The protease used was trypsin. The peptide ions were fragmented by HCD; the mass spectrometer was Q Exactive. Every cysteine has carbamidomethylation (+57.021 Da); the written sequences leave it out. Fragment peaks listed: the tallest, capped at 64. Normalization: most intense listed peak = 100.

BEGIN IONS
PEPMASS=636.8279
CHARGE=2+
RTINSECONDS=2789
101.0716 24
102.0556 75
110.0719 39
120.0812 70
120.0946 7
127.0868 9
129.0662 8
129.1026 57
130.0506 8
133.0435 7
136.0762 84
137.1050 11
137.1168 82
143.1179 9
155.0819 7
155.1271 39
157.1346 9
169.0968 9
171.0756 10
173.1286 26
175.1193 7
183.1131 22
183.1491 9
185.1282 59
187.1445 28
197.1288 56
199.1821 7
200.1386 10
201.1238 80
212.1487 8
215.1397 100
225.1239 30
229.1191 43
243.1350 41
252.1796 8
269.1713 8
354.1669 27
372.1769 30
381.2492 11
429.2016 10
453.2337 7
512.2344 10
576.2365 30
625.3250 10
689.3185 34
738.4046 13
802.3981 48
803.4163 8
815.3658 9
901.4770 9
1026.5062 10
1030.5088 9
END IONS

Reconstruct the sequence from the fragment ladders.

Since the precursor at m/z 636.8279 has charge 2+, its neutral mass is 1271.641 Da.

y fragments, read from the C-terminus, starting with one water and one proton (19.018):
y1 155.1271: +136.1093 = K(+8.01)
y2 269.1713: +114.0442 = N
y3 429.2016: +160.0303 = C(+57.02)
y4 576.2365: +147.0349 = M(+15.99)
y5 689.3185: +113.0820 = L/I
y6 802.3981: +113.0796 = L/I
y7 901.4770: +99.0789 = V
y8 1030.5088: +129.0318 = E
The whole peptide (MH+) lies 242.14 above the last y ion, matching a mass that would fit E + L/I, or K + N

Stepping through the b ions from the N-terminus, beginning from a proton (1.007):
b2 243.1350: +242.1277 = a mass that would fit E + L/I, or K + N
b3 372.1769: +129.0419 = E

From these steps alone: (242.1277 Da)EVLLM[+15.9949]CNK[+8.0142]. Any L could be I.

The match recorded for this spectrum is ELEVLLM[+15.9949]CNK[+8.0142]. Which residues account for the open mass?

Gap 242.1277 -> EL (242.127)
Total: 1271.634 Da calculated, 1271.641 Da from the precursor.

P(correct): 0.99
Annotated peaks: a1 (102.0556); C(cam) immonium (133.0435); y1-H2O (137.1168); y1 (155.1271); a2 (215.1397); b2-H2O (225.1239); b2 (243.1350); y2 (269.1713); b3-H2O (354.1669); b3 (372.1769); y3 (429.2016); b4-H2O (453.2337); y4-CH4SO (512.2344); y4 (576.2365); y5-CH4SO (625.3250); y5 (689.3185); y6-CH4SO (738.4046); y6 (802.3981); y7 (901.4770); y8 (1030.5088)